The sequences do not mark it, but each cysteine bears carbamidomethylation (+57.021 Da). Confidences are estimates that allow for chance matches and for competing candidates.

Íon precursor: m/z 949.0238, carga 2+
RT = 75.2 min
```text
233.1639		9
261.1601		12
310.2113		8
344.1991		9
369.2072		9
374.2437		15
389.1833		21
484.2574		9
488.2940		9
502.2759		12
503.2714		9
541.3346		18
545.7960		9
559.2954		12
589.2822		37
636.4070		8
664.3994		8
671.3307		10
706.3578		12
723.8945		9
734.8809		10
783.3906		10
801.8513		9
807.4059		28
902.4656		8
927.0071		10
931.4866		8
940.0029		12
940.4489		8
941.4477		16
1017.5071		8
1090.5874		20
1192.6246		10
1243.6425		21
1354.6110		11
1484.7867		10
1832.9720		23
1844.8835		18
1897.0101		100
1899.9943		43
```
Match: ISVIQLNLNDVAENNLK
Certainty: 0.90
Molecular formula: C82H141N23O28
Precursor mass error: +0.7 ppm
Matched intensity: 12%
Source protein: N-carbamoylputrescine amidase (SAMN05444388_104168, A0A1M5MG52)
Species: Flavobacterium johnsoniae
Annotated peaks:
374.2437  y3
902.4656  y8
1243.6425  y11
1484.7867  y13
541.3346  b5

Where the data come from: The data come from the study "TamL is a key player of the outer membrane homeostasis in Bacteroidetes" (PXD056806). The sample derives from Flavobacterium johnsoniae. Sample conditions: medium: CYE medium. Digested with trypsin. The data come from timsTOF Pro.